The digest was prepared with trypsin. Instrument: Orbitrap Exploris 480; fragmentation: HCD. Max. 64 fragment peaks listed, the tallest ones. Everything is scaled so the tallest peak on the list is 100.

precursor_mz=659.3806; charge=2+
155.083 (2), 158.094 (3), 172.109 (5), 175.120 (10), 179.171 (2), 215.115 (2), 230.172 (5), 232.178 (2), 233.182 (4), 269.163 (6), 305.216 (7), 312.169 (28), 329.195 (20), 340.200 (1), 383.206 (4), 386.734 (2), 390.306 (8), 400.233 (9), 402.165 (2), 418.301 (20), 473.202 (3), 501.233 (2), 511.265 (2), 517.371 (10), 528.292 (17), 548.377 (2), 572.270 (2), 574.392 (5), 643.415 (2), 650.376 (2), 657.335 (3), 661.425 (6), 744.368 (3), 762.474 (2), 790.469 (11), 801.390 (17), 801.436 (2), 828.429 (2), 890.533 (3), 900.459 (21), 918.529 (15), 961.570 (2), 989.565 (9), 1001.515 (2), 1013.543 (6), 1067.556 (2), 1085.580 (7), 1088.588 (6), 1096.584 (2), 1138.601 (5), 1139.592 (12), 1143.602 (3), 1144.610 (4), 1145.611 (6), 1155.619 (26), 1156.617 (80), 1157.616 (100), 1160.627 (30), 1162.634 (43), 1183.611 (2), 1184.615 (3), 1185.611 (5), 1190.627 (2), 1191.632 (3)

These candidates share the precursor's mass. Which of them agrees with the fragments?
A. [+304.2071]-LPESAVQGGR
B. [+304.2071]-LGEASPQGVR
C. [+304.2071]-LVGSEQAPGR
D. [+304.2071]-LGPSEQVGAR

C, sequence [+304.2071]-LVGSEQAPGR.

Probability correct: 0.99
Assigned peaks: y3-NH3 at 312.17, y9 at 900.46, b1 at 418.30, y3 at 329.20, y5 at 528.29, y8 at 801.39, b6 at 918.53, b5 at 790.47, y1 at 175.12, b2 at 517.37, b7 at 989.57, y4 at 400.23, a1 at 390.31, tag ion at 305.22, b4 at 661.43, b3 at 574.39, y4-NH3 at 383.21, a6 at 890.53, y1-NH3 at 158.09, y7 at 744.37, y6 at 657.34, internal-GSEQ at 402.17, a5 at 762.47, parent-H2O++ at 650.38, b4-H2O at 643.42, y5-NH3 at 511.27, a7 at 961.57, y2-NH3 at 215.12